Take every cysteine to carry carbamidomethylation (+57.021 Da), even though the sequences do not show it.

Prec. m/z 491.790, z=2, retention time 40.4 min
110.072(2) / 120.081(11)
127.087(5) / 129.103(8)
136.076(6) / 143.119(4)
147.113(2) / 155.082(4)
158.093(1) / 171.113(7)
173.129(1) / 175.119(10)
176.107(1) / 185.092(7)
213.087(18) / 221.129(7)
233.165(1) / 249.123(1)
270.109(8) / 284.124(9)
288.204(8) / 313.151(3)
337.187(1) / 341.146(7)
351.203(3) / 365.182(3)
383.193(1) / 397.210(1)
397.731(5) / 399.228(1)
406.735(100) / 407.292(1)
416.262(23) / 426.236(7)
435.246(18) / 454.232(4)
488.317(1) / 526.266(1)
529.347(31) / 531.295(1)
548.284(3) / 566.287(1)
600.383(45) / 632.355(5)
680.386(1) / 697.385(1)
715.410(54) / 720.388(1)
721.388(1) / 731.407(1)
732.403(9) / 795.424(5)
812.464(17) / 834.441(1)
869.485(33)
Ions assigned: internal-GP-CO 127.087, a2 143.119, internal-GP 155.082, y1-NH3 158.093, b2 171.113, y1 175.119, internal-PD-CO 185.092, internal-PD 213.087, internal-GPD 270.109, internal-PDA 284.124, y2 288.204, internal-GPDA 341.146, b4-H2O 365.182, b4 383.193, internal-PDAI 397.210, y7-H2O^2+ 397.731, y7^2+ 406.735, y3 416.262, a5 426.236, y8^2+ 435.246, b5 454.232, y4 529.347, y5 600.383, y6 715.410, y7 812.464, y8 869.485
Sequence: LGPDAIQLR, 99%
Monoisotopic mass: 981.5607 Da
Matched intensity: 84%
Backbone bonds with an ion: 8 of 8
Source protein: Docking protein 3 (DOK3, Q7L591)
Position in protein: 240-248

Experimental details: Material from Homo sapiens was analysed. These are HCD spectra.